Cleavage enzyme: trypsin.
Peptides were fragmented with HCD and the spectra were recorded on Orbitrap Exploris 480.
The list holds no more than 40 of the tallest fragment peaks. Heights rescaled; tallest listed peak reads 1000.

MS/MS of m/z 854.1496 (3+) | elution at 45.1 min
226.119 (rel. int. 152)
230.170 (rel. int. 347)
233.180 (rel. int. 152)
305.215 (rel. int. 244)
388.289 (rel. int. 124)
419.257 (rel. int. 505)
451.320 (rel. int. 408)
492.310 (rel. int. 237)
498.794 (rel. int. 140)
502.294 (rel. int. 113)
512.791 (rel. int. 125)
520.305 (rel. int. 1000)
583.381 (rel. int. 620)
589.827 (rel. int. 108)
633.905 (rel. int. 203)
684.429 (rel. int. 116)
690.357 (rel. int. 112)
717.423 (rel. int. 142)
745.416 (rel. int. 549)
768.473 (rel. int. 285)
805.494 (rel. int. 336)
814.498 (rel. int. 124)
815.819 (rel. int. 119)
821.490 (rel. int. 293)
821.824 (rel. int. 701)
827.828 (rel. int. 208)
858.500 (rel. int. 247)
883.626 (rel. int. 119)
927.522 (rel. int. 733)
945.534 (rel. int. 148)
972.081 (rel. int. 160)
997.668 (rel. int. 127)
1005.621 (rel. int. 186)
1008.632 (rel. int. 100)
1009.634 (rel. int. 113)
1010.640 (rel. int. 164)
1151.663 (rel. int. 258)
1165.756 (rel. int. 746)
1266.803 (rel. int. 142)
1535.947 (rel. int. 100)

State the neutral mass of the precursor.
2559.427 Da, i.e. (m/z − 1.00728) × 3.

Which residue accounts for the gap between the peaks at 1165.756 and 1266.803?
That is a gap of 101.047, so it matches threonine (T) (residue mass 101.048).

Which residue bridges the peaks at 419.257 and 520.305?
Subtraction gives 101.048, which matches the residue mass of threonine (T) (101.048).

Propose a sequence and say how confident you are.
[+304.2071]-NTPQLS[+79.9663]PATTPANK[+304.2071]K[+304.2071], 0.99

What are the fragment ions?
226.119	internal-PQ
305.215	intact tag
419.257	b1+
451.320	y1+
492.310	a2+
502.294	b2-H2O+
520.305	b2+
583.381	y5++
633.905	y6++
684.429	y7++
717.423	a4+
745.416	b4+
768.473	y9++
821.490	precursor-H3PO4+++
821.824	precursor-H3PO4+++ isotope
858.500	b5+
883.626	y2+
927.522	b6-H3PO4+
972.081	y13-H3PO4++
997.668	y3+
1165.756	y5+
1266.803	y6+
1535.947	y9+

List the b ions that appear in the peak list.
b1, b2, b4 and b5.

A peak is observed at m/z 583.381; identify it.
That peak, m/z 583.381, is y5++: the last 5 residues (PANKK), charge 2+.

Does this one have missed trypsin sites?
1, namely after K14.